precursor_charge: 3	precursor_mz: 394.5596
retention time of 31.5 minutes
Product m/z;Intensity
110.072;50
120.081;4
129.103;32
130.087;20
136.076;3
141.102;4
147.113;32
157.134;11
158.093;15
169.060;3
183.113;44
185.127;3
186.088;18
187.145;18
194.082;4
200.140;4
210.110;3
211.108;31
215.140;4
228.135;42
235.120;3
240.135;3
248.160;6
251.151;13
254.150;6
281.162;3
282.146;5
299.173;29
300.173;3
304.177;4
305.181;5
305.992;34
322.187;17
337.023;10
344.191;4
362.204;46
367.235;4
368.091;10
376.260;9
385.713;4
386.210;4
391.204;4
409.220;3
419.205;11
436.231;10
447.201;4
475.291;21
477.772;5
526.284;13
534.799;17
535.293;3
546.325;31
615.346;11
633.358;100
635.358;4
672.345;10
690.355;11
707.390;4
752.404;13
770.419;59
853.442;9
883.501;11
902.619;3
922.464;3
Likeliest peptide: LNALHSALGGTK
Estimated confidence: 0.99
Other possibilities: none
Mods: none | Calculated monoisotopic mass: 1180.6564 Da | Error: +0.5 ppm | Bonds covered: 11 of 11 | Protein's organism: Homo sapiens | Measured neutral mass: 1180.657 Da | Order not fixed by the main ion series: none
Peak identities:
* 110.072 = Imm-H
* 129.103 = y1-H2O+
* 130.087 = y1-NH3+
* 147.113 = y1+
* 157.134 = internal-AL-CO
* 158.093 = internal-NA-CO
* 185.127 = internal-AL
* 186.088 = internal-NA
* 200.140 = a2+
* 211.108 = b2-NH3+
* 228.135 = b2+
* 248.160 = y2+
* 251.151 = internal-LH
* 281.162 = b3-H2O+
* 282.146 = b3-NH3+
* 299.173 = b3+
* 305.181 = y3+
* 322.187 = internal-ALH
* 344.191 = y4-H2O+
* 362.204 = y4+
* 385.713 = y8++
* 409.220 = internal-ALHS
* 436.231 = internal-NALH
* 475.291 = y5+
* 477.772 = y10++
* 526.284 = y11-NH3++
* 534.799 = y11++
* 546.325 = y6+
* 615.346 = y7-H2O+
* 633.358 = y7+
* 690.355 = b7-NH3+
* 707.390 = b7+
* 752.404 = y8-H2O+
* 770.419 = y8+
* 883.501 = y9+

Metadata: The sample was obtained from Homo sapiens. Which fragmentation method? HCD.